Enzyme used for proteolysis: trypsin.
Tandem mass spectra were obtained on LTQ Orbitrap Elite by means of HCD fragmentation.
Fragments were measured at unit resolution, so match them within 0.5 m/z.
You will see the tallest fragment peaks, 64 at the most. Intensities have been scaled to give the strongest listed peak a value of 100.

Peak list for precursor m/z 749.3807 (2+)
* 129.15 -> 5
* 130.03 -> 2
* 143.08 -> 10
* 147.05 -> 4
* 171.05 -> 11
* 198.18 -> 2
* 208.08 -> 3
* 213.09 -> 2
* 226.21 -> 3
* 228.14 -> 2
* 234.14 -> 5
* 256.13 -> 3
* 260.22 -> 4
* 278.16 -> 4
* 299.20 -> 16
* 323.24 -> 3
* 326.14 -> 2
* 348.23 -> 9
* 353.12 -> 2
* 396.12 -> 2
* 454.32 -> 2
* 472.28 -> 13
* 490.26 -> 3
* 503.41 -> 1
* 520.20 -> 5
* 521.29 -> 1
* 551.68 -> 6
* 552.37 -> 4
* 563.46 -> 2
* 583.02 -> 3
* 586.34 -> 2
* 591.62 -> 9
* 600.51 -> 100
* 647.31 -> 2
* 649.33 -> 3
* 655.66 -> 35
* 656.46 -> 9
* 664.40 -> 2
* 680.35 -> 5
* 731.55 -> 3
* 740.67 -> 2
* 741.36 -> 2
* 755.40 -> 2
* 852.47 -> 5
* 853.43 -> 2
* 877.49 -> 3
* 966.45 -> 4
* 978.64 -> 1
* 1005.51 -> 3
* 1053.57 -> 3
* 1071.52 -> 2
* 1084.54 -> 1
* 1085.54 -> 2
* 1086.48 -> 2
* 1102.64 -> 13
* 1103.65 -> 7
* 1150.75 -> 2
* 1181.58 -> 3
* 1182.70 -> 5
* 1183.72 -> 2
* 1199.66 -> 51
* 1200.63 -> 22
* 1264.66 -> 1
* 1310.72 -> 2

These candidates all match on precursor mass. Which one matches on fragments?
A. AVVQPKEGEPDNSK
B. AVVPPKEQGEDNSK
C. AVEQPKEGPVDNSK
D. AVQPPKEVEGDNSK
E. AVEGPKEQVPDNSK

Option: D; peptide: AVQPPKEVEGDNSK. A count of matched b and y ions gives 7 for A, 8 for B, 7 for C, 20 for D and 8 for E.

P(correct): 0.99
Fragment matches: y1 = 147.05 | y2 = 234.14 | y3 = 348.23 | y5 = 520.20 | y6 = 649.33 | y8 = 877.49 | y9 = 1005.51 | y10 = 1102.64 | y11 = 1199.66 | y11^2+ = 600.51 | b2 = 171.05 | b3 = 299.20 | b4 = 396.12 | b9 = 978.64 | b11 = 1150.75 | b12 = 1264.66 | y1-H2O = 129.15 | y11-H2O = 1181.58 | y11-NH3 = 1182.70 | y11-H2O^2+ = 591.62 | y12-H2O^2+ = 655.66 | a2 = 143.08 | y5 isotope = 521.29 | y10 isotope = 1103.65 | y11-NH3 isotope = 1183.72 | y11 isotope = 1200.63